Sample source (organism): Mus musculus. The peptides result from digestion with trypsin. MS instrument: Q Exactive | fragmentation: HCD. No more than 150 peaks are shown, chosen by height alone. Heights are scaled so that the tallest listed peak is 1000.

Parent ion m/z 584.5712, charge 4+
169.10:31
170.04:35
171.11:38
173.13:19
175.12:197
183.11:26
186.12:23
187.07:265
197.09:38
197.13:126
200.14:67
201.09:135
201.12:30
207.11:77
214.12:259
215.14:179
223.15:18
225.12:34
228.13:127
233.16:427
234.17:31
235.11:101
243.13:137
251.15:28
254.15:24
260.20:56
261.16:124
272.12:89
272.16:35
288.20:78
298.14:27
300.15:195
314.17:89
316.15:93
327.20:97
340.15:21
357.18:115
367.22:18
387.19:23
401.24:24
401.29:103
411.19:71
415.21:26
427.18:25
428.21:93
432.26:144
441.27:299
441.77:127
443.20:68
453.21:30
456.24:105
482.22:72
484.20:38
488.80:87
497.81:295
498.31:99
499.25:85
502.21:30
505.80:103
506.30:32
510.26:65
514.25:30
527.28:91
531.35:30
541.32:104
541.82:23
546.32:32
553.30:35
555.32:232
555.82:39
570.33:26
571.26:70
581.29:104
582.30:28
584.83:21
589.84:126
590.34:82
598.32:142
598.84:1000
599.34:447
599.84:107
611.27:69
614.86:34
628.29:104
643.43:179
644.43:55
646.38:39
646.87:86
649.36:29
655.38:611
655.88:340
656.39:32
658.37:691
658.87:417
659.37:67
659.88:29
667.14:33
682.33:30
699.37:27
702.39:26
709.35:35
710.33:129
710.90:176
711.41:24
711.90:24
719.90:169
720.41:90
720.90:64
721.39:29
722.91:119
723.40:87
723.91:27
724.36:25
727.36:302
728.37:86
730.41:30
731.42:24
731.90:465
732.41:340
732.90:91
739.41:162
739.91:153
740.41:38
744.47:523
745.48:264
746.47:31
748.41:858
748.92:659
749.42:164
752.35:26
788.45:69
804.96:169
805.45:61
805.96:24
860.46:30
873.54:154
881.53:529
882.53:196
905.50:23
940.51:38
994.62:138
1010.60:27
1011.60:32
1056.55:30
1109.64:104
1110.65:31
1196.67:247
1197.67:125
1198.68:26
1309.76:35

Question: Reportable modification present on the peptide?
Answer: Reportable modification: yes; a diglycine remnant of ubiquitin on K17.

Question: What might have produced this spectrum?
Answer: VNLEAAELGEISDIHTK[+114.0429]LLR (99%)

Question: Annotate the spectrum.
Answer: 598.84 = y9^2+, 748.41 = y12^2+, 748.92 = y12^2+ isotope, 655.38 = y10^2+, 881.53 = y6, 744.47 = y5, 599.34 = y9^2+ isotope, 655.88 = y10^2+ isotope, 727.36 = b7, 441.27 = y6^2+, 497.81 = y7^2+, 187.07 = GE internal, 745.48 = y5 isotope, 214.12 = b2, 1196.67 = y9, 555.32 = y8^2+, 175.12 = y1, 882.53 = y6 isotope, 300.15 = ELG internal, 215.14 = LE-28 internal, 643.43 = y4, 710.90 = y11-18^2+, 719.90 = y11^2+, 804.96 = y13^2+, 749.42 = y12^2+ 2nd isotope, 739.41 = y12-18^2+, 739.91 = y12-18^2+ isotope, 432.26 = y6-18^2+, 598.32 = b6, 994.62 = y7, 243.13 = LE internal, 201.09 = EA internal, 710.33 = b7-17, 228.13 = NL internal, 441.77 = y6^2+ isotope, 589.84 = y9-18^2+, 357.18 = NLE internal, 599.84 = y9^2+ 2nd isotope, 456.24 = b4, 581.29 = b6-17, 1109.64 = y8, 401.29 = y3, 498.31 = y7^2+ isotope, 327.20 = b3, 428.21 = NLEA internal, 316.15 = ISD internal, 527.28 = b5, 720.41 = y11^2+ isotope, 272.12 = EAA internal, 314.17 = LEA internal, 488.80 = y7-18^2+, 646.87 = y10-17^2+, 728.37 = b7 isotope, 590.34 = y9-18^2+ isotope, 288.20 = y2, 200.14 = NL-28 internal, 510.26 = b5-17, 720.90 = y11^2+ 2nd isotope, 805.45 = y13^2+ isotope, 644.43 = y4 isotope, 646.38 = y10-18^2+, 555.82 = y8^2+ isotope, 197.09 = b2-17, 171.11 = LG internal, 740.41 = y12-18^2+ 2nd isotope, 940.51 = y16^2+, 1309.76 = y10, 709.35 = b7-18, 225.12 = LE-18 internal, 546.32 = y8-18^2+, 1110.65 = y8 isotope, 453.21 = SDIH internal, 201.12 = IS internal, 860.46 = y14-18^2+, 582.30 = b6-17 isotope, 251.15 = IH internal, 699.37 = a7, 298.14 = ISD-18 internal, 570.33 = a6, 183.11 = IS-18 internal, 711.90 = y11-18^2+ 2nd isotope, 805.96 = y13^2+ 2nd isotope, 711.41 = y11-18^2+ isotope, 186.12 = a2, 387.19 = GEIS internal, 173.13 = IS-28 internal, 223.15 = IH-28 internal

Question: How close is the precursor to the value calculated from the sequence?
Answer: The calculated m/z comes out at 584.5709, for an error of +0.6 ppm.

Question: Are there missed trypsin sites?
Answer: Missed sites: 0.

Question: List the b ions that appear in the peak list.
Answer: b2, b3, b4, b5, b6 and b7.

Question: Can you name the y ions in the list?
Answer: y1, y2, y3, y4, y5, y6, y7, y8, y9, y10, y11, y12, y13 and y16.